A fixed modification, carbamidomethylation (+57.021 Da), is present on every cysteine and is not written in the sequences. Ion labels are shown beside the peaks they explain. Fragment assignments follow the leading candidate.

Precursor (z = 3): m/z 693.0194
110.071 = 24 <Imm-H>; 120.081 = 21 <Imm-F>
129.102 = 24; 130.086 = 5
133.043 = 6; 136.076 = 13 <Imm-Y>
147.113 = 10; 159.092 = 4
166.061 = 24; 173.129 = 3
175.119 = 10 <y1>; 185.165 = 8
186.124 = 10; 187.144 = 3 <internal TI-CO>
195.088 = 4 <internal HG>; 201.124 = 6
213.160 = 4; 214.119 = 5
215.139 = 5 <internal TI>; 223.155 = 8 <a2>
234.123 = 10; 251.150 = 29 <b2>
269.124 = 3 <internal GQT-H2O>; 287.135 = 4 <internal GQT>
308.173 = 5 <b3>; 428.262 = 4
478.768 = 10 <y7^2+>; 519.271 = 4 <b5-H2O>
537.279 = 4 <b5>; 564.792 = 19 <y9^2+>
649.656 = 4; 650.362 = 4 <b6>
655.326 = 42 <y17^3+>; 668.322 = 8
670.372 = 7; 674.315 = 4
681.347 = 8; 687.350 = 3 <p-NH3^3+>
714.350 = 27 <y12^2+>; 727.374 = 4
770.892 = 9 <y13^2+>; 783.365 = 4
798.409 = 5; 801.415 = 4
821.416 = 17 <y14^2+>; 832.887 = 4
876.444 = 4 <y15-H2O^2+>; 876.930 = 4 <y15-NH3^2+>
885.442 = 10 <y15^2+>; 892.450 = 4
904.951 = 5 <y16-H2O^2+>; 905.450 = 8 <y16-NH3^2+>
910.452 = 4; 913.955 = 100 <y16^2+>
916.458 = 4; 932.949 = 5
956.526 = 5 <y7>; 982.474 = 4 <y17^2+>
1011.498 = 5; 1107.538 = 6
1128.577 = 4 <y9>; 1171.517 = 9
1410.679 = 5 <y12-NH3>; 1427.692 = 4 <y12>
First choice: IHGQTIPSDGDIFTYTRR [99%]
Mods: none
Monoisotopic mass: 2076.0389 Da
Share of listed intensity explained: 66%
Bond coverage: 9 of 17
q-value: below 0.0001
Protein match: Aldehyde dehydrogenase 1A1 (Aldh1a1, P24549)
Protein positions: 140-157

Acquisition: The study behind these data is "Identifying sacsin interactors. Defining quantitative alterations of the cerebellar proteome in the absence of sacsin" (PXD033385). Organisms in this study: Homo sapiens and Mus musculus. Mouse cerebellum lysed in 8 M urea, in-solution trypsin digestion, label-free nLC-ESI-MS/MS on Orbitrap Exploris 480; sacsin immunoprecipitation eluates from differentiated SH-SY5Y cells analysed on Q Exactive HF. Conditions of this sample: strain: C57BL/6; material: cerebellum; genotype: Sacs knockout; extract: whole tissue lysate (8 M urea); method: Orbitrap Exploris 480. The proteins underwent trypsin digestion. The fragmentation method was HCD.